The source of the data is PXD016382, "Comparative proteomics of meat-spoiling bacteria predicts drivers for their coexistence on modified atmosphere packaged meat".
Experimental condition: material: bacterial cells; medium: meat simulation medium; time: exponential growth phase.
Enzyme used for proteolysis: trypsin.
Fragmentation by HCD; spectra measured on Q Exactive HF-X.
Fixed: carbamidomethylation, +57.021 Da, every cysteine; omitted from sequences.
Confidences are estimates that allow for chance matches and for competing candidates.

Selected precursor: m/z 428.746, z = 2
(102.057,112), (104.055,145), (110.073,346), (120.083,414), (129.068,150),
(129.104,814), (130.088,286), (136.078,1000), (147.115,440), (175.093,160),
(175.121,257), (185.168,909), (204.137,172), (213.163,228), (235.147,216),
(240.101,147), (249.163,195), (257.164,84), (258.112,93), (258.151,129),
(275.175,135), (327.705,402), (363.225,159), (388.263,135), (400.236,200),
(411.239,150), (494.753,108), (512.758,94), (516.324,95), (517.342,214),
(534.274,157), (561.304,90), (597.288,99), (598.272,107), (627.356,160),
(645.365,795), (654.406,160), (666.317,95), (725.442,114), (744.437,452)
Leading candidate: MAHSIGLK, 99%
Molecular formula: C37H65N11O10S
Calculated mass: 855.4637 Da
Explained intensity: 34%
Cleavages seen: 5 of 7
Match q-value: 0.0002
Source protein: 6-phospho-alpha-glucosidase (RAK27_01595, A0AAW9K4U6)
Protein positions: 179-186
Taxon: Carnobacterium maltaromaticum
Neutral mass: 855.477 Da
Peaks accounted for:
104.055,Imm-M
110.073,Imm-H
129.104,y1-H2O
130.088,y1-NH3
147.115,y1
175.093,a2
258.151,int SIG
327.705,y6++
363.225,y7++
517.342,y5
597.288,b6
654.406,y6
725.442,y7